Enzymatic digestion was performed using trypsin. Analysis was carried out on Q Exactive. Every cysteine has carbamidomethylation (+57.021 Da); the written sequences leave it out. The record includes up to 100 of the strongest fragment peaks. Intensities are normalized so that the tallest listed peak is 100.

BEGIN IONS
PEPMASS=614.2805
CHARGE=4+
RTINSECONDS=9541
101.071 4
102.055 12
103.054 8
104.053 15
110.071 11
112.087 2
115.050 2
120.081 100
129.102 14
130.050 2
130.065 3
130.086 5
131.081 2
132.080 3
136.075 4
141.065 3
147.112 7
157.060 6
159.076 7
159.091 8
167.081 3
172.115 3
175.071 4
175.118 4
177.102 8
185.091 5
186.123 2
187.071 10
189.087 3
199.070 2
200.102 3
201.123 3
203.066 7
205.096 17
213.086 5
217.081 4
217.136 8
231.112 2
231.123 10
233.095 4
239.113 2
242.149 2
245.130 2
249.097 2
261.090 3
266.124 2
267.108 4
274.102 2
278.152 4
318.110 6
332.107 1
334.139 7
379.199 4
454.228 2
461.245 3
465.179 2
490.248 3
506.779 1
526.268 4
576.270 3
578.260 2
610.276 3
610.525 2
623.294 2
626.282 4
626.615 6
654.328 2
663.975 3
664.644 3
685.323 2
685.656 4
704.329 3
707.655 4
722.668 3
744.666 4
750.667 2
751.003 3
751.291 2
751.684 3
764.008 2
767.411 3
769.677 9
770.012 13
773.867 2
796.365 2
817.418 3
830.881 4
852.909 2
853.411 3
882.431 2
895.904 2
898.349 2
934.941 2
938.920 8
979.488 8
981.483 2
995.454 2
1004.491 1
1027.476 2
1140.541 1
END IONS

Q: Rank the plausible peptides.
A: FGEMLSEDDGKHEPDLQFTMK
Assignment confidence: confident, 99%

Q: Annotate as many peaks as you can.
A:
* 120.08 = Imm-F
* 205.10 = b2
* 104.05 = Imm-M
* 129.10 = y1-18
* 770.01 = y20^3+ iso1
* 102.06 = Imm-E
* 110.07 = Imm-H
* 187.07 = int(GE)
* 769.68 = y20^3+
* 979.49 = y8
* 177.10 = a2
* 217.14 = int(ML-28)
* 938.92 = y16^2+
* 334.14 = b3
* 159.08 = int(GE-28)
* 147.11 = y1
* 626.62 = y16^3+ iso1
* 318.11 = int(GEM)
* 213.09 = int(PD)
* 130.09 = y1-17
* 185.09 = int(PD-28)
* 526.27 = y4
* 101.07 = Imm-Q
* 626.28 = y16^3+
* 267.11 = int(HE)
* 217.08 = int(SE)
* 830.88 = y14^2+
* 278.15 = y2
* 233.10 = int(TM)
* 379.20 = y3
* 707.66 = y18^3+
* 201.12 = int(LS)
* 751.00 = y19^3+ iso1
* 490.25 = y8^2+
* 663.98 = y17^3+
* 767.41 = y6
* 261.09 = int(EM)
* 189.09 = int(SE-28)
* 654.33 = y5
* 995.45 = y17^2+
* 465.18 = b4
* 454.23 = int(PDLQ)
* 623.29 = y10^2+
* 578.26 = b5
* 245.13 = int(ML)
* 249.10 = int(HE-18)
* 186.12 = int(GK)
* 239.11 = int(HE-28)
* 242.15 = int(LQ)
* 199.07 = int(SE-18)
* 750.67 = y19^3+
* 882.43 = y7
* 332.11 = int(SED)

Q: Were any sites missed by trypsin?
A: The sequence shows 1: after K11.

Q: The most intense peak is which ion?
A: The identity of the m/z 120.081 peak is Imm-F: the immonium ion of phenylalanine.

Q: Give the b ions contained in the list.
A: b2, b3, b4 and b5.